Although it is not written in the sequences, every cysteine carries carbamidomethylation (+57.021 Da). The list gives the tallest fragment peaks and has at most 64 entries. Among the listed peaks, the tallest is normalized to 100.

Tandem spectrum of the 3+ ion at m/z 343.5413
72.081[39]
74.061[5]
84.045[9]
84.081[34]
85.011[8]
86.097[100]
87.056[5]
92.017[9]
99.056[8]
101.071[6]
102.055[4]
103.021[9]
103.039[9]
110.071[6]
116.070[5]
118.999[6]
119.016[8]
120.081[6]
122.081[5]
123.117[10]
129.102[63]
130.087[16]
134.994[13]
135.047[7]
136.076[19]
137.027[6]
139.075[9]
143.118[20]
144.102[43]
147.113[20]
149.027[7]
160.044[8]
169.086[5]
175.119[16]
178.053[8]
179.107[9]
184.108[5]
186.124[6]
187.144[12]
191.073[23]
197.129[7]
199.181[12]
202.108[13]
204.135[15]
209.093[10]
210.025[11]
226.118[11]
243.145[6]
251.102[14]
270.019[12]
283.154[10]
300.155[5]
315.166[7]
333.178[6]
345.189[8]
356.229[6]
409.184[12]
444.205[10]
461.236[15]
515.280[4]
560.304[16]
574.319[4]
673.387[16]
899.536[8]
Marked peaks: y1 = 147.11, y1(2+) = 74.06, y2 = 204.14, y3 = 333.18, y4 = 461.24, y5 = 560.30, y6 = 673.39, b3 = 356.23, y1-18 = 129.10, y1-17 = 130.09, y2-18 = 186.12, y3-18 = 315.17, y4-17 = 444.21, imm(V) = 72.08, imm(E-18) = 84.05, imm(K-17) = 84.08, imm(L/I) = 86.10, imm(N) = 87.06, imm(Q) = 101.07, imm(E) = 102.06
ID: INKLVQEGK
Reliability: 99%
Not ruled out: none close
Modified residues: none; Molecular formula: C45H81N13O14; Matched intensity: 47%; Bond coverage: 6 of 8; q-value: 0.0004; Taxon: Saccharomyces cerevisiae; Neutral mass: 1027.602 Da; Order not fixed by the main ion series: I1-K3

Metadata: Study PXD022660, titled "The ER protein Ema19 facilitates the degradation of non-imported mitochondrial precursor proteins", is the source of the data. The study covers Chlamydomonas reinhardtii and Saccharomyces cerevisiae. Experimental condition: material: cell lysate; medium: full medium with 2% glucose; extract: GFP-Trap co-immunoprecipitation, on-bead tryptic digest. Digested with trypsin. The measurements were made on Q Exactive HF. Fragments with a clear isotope pattern were recalculated as singly charged ions.